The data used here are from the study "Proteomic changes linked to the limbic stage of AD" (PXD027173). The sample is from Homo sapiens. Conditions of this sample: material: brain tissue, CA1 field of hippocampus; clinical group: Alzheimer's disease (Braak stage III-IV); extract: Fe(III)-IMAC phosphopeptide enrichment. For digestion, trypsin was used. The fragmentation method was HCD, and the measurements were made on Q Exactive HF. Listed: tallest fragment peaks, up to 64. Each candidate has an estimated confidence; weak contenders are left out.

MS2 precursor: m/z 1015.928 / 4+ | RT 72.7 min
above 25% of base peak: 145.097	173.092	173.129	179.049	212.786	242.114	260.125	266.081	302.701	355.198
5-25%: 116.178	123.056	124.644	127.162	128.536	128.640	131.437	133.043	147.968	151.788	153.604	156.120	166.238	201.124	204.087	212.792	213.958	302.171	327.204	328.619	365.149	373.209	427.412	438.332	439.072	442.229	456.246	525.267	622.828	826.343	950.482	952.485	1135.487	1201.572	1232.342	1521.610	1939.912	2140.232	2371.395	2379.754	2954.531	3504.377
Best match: TASLTSAS[+79.9663]SVDGSRPQAC[+57.0215]THSESSEGLGQVNHTM[+15.9949]EVSC[+57.0215] (confidence 0.10); else TASLTSASS[+79.9663]VDGSRPQAC[+57.0215]THSESSEGLGQVNHTM[+15.9949]EVSC[+57.0215] (confidence 0.10); else TASLTSASSVDGSRPQAC[+57.0215]THS[+79.9663]ESSEGLGQVNHTM[+15.9949]EVSC[+57.0215] (confidence 0.05); else TASLTSASSVDGS[+79.9663]RPQAC[+57.0215]THSESSEGLGQVNHTM[+15.9949]EVSC[+57.0215] (confidence 0.05); else something else (confidence 0.70)
Observed mass: 4059.683 Da
Fragment ions under the best match: 266.081 is y2 | 173.092 is b2 | 145.097 is a2 | 179.049 is y1 | 260.125 is b3 | 242.114 is b3-H2O | 355.198 is b4-H2O | 173.129 is SL-CO internal | 456.246 is b5-H2O | 373.209 is b4 | 302.171 is SLT internal | 201.124 is SL internal | 365.149 is y3 | 133.043 is imm(C(cam))